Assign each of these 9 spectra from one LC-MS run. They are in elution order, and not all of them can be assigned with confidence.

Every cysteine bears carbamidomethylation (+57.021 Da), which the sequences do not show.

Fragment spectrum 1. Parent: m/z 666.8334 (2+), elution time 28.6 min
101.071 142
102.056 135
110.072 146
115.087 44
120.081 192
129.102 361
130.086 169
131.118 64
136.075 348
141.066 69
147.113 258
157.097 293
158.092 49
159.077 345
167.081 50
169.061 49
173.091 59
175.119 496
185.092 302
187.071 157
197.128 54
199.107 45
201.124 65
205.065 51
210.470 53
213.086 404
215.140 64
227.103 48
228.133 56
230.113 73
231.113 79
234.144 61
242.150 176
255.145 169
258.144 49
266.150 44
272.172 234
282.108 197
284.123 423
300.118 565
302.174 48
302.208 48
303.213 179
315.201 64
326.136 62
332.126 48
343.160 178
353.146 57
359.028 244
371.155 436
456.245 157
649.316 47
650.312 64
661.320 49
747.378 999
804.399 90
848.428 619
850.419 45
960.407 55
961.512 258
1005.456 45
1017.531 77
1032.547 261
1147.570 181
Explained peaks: 101.071 -> Q immonium; 136.075 -> Y immonium; 157.097 -> a2; 158.092 -> y1-NH3; 159.077 -> internal DA-CO; 167.081 -> b2-H2O; 175.119 -> y1; 185.092 -> b2; 187.071 -> internal DA; 197.128 -> internal LT-H2O; 199.107 -> internal TP; 213.086 -> internal PD; 215.140 -> internal LT; 255.145 -> y2-NH3; 272.172 -> y2; 282.108 -> b3-H2O; 284.123 -> internal PDA; 300.118 -> b3; 343.160 -> a4; 353.146 -> b4-H2O; 371.155 -> b4; 747.378 -> y6; 848.428 -> y7; 961.512 -> y8; 1032.547 -> y9; 1147.570 -> y10
Top candidate: SPDALTPYQSPR selected as M+1
Confidence: 99%

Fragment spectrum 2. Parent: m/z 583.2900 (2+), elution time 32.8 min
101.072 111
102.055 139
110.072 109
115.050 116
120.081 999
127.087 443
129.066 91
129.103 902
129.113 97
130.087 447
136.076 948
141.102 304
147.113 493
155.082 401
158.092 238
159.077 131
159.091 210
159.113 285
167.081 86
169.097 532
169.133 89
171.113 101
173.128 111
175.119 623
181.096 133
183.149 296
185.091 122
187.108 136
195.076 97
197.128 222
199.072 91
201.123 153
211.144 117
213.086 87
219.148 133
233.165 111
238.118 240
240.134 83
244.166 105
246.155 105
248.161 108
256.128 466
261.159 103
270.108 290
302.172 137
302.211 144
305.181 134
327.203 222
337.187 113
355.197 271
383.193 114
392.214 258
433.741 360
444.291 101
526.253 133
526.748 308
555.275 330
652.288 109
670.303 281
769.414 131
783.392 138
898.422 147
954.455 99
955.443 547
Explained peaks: 129.103 -> y1-H2O; 130.087 -> y1-NH3; 136.076 -> Y immonium; 147.113 -> y1; 183.149 -> a2; 211.144 -> b2; 248.161 -> y2; 270.108 -> internal PGN[+0.9840]; 305.181 -> y3; 355.197 -> a4; 383.193 -> b4; 392.214 -> y4; 526.748 -> y10++; 555.275 -> y5; 652.288 -> y6-H2O; 670.303 -> y6; 783.392 -> y7; 898.422 -> y8; 955.443 -> y9
Top candidate: LPGN[+0.9840]IDYSGTK
Confidence: 99%

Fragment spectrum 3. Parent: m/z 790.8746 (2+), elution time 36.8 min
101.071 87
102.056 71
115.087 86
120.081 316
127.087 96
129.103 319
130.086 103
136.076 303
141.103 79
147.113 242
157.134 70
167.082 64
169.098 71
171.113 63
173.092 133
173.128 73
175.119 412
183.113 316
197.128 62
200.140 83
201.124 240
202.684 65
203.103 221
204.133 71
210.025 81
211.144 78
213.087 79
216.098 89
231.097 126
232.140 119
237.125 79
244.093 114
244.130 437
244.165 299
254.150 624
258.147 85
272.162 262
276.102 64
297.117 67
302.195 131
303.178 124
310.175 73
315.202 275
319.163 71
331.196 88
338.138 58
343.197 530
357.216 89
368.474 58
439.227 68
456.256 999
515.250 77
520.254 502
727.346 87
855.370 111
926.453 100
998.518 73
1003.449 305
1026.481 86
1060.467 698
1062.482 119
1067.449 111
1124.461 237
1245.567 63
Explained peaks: 136.076 -> Y immonium; 173.128 -> a2; 175.119 -> y1; 183.113 -> b2-H2O; 201.124 -> b2; 244.130 -> internal TAA; 244.165 -> a3; 254.150 -> b3-H2O; 272.162 -> b3; 315.202 -> a4; 343.197 -> b4; 357.216 -> internal TAAI; 456.256 -> y4-CH4SO; 520.254 -> y4; 855.370 -> y7; 1003.449 -> y9-CH4SO; 1060.467 -> y10-CH4SO; 1067.449 -> y9; 1124.461 -> y10
Top candidate: VTAAIGPDGYDPTM[+15.9949]R selected as M+1
Confidence: 99%

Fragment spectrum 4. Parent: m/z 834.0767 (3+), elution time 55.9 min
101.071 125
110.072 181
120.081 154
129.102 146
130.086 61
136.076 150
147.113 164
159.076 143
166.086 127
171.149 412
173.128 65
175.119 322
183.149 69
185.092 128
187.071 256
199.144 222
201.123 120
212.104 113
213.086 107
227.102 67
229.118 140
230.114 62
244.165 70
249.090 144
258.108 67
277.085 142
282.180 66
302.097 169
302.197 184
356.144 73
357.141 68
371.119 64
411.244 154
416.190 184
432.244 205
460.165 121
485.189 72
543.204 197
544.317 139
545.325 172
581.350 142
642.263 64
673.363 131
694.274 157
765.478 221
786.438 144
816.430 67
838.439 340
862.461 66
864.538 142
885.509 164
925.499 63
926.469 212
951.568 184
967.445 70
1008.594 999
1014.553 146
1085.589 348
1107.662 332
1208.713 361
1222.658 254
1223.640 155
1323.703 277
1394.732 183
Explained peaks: 101.071 -> Q immonium; 110.072 -> H immonium; 171.149 -> a2; 175.119 -> y1; 199.144 -> b2; 212.104 -> internal GAT-H2O; 230.114 -> internal GAT; 258.108 -> internal EGA; 282.180 -> b3-CH4SO; 302.097 -> internal EGD; 544.317 -> y5; 545.325 -> y5 13C; 673.363 -> y6; 786.438 -> y7; 885.509 -> y8; 926.469 -> y18++; 1014.553 -> y9; 1085.589 -> y10; 1222.658 -> y11; 1323.703 -> y12; 1394.732 -> y13
Top candidate: VVM[+15.9949]EGDEGATVATHAEVLEAVQAR selected as M+2
Confidence: 99%

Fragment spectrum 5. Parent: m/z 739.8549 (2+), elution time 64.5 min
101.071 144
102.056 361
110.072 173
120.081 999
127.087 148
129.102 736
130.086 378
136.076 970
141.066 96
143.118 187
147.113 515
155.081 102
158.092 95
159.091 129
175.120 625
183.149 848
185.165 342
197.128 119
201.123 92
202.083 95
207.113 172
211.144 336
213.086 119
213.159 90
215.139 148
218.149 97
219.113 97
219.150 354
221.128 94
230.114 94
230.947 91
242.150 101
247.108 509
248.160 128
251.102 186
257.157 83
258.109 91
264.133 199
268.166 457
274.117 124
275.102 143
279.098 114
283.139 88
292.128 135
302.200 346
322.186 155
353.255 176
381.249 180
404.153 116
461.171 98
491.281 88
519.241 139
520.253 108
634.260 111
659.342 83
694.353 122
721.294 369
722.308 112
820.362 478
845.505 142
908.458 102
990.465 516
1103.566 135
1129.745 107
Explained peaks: 102.056 -> E immonium; 129.102 -> y1-H2O; 130.086 -> y1-NH3; 136.076 -> Y immonium; 147.113 -> y1; 201.123 -> y2-NH3; 218.149 -> y2; 251.102 -> a2; 268.166 -> internal PLG; 279.098 -> b2; 381.249 -> internal PLGL; 519.241 -> y5; 634.260 -> y6; 659.342 -> b6; 721.294 -> y7; 820.362 -> y8; 990.465 -> y10; 1103.566 -> y11
Top candidate: YDPLGLVSDGDEAK
Confidence: 99%

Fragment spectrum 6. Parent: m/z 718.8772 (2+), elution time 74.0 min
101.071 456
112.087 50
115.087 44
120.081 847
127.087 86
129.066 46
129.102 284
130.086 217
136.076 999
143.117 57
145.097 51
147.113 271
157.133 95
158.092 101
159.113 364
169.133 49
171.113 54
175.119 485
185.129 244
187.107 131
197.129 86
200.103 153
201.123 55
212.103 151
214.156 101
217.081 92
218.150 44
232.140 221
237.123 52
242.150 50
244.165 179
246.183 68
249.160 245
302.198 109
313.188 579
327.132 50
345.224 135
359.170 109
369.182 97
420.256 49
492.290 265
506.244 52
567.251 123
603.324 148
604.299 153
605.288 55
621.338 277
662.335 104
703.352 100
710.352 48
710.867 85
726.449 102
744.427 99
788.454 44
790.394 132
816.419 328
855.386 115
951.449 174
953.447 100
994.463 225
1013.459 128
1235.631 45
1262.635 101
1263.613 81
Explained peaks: 101.071 -> Q immonium; 112.087 -> R-NH3 immonium; 120.081 -> F immonium; 143.117 -> internal LG-CO; 157.133 -> a2; 158.092 -> y1-NH3; 169.133 -> internal PV-CO; 171.113 -> internal LG; 175.119 -> y1; 185.129 -> b2; 197.129 -> internal PV; 200.103 -> internal AQ; 214.156 -> internal QI-CO; 232.140 -> y2; 242.150 -> internal QI; 313.188 -> b3; 345.224 -> y3; 492.290 -> y4; 506.244 -> y9++; 603.324 -> y5-H2O; 604.299 -> y5-NH3; 621.338 -> y5; 662.335 -> y12++; 710.352 -> p-NH3++; 816.419 -> b8; 994.463 -> y9-NH3; 1262.635 -> b12
Top candidate: IAQIPVGDEFLGR + a sodium ion in place of a proton (+21.982 Da) (site open)
Confidence: 90%

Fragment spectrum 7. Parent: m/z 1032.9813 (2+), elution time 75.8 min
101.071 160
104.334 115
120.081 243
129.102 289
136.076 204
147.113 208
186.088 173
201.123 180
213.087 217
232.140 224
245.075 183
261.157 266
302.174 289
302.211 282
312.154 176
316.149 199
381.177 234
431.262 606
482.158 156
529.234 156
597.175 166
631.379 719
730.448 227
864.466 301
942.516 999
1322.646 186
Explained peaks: 101.071 -> Q immonium; 120.081 -> F immonium; 129.102 -> y1-H2O; 147.113 -> y1; 186.088 -> internal QG; 201.123 -> internal SL; 213.087 -> internal PD; 245.075 -> b2; 261.157 -> y2; 312.154 -> internal DVP; 431.262 -> y4; 631.379 -> y6; 730.448 -> y7
Top candidate: DEQGNFSEDVPDVSLGLNK selected as M+2
Confidence: 75%
Other possibilities: DEQGN[+0.9840]FSEDVPDVSLGLNK selected as M+1 [10%]; another sequence or form [15%]
The extra dalton could be deamidation or an isotope peak.

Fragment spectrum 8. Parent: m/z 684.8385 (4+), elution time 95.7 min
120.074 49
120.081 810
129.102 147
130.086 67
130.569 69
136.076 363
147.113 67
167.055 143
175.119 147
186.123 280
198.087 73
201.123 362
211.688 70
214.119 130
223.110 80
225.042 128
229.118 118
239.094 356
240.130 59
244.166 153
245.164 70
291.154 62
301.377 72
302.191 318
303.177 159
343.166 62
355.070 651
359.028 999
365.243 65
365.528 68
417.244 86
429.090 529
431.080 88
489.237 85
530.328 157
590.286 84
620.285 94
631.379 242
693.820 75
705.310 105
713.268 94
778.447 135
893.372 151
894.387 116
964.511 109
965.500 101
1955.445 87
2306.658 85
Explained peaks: 120.081 -> F immonium; 175.119 -> y1; 417.244 -> y3; 530.328 -> y4; 631.379 -> y5; 778.447 -> y6; 964.511 -> y8
Top candidate: GDDKEHQGTIVGFAGSTADAFTLLER selected as M+1
Confidence: 60%
Other possibilities: another sequence or form [40%]

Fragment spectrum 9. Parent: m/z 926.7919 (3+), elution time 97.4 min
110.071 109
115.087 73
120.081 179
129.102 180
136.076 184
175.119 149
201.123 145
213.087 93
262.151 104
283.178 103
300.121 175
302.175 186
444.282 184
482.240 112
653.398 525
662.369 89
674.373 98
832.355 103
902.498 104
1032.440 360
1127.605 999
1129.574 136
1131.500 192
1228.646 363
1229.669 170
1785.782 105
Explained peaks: 175.119 -> y1; 201.123 -> internal SL; 262.151 -> y2; 302.175 -> y5++; 674.373 -> y6; 902.498 -> y8; 1032.440 -> b10; 1127.605 -> y10; 1131.500 -> b11; 1228.646 -> y11
Top candidate: KADASDEDSLVSETVTPQDIAEVISR selected as M+3
Confidence: 90%

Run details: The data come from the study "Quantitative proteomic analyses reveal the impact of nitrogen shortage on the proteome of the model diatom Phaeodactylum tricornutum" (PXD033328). Species of origin: Phaeodactylum tricornutum. The study provides a reference proteome of the model diatom Phaeodactylum tricornutum under nitrogen shortage. Cells were grown for 7 days in triplicate flasks in nitrogen-rich (10N10P) or nitrate-free (00N10P) artificial seawater medium, and proteomes were compared by label-free quantitative proteomics. Recorded for this sample: strain: Pt1 CCMP2561; material: cells; time: 7 days. Cleaved with trypsin. Measured on Q Exactive HF (HCD).